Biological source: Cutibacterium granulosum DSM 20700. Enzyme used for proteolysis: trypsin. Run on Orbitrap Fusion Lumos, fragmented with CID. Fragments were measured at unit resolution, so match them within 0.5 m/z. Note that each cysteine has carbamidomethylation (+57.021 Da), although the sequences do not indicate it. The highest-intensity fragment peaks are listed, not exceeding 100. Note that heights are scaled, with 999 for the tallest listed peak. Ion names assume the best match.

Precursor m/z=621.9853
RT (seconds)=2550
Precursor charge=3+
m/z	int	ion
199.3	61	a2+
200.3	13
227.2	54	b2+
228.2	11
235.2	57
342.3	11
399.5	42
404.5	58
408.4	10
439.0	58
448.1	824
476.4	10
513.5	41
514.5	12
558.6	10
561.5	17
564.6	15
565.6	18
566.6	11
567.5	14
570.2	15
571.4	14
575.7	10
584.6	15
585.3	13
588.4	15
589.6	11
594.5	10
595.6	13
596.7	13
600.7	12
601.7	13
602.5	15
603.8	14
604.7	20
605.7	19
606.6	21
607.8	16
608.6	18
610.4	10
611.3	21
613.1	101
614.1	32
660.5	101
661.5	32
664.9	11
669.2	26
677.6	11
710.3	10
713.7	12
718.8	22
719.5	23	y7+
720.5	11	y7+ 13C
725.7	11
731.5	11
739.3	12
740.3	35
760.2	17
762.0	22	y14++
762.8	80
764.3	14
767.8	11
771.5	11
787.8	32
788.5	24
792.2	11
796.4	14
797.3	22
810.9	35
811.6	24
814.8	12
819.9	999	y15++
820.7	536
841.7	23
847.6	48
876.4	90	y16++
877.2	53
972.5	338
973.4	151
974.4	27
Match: IIDSVM(+15.99)IELDGTDNKGK [very high]
PTMs: oxidation on M6 | Calculated mass: 1862.9295 Da | Error: +2.4 ppm | Share of listed intensity explained: 27% | Cleavages seen: 4 of 16 | Protein match: Enolase (eno, U1F899) | Precursor neutral mass: 1862.934 Da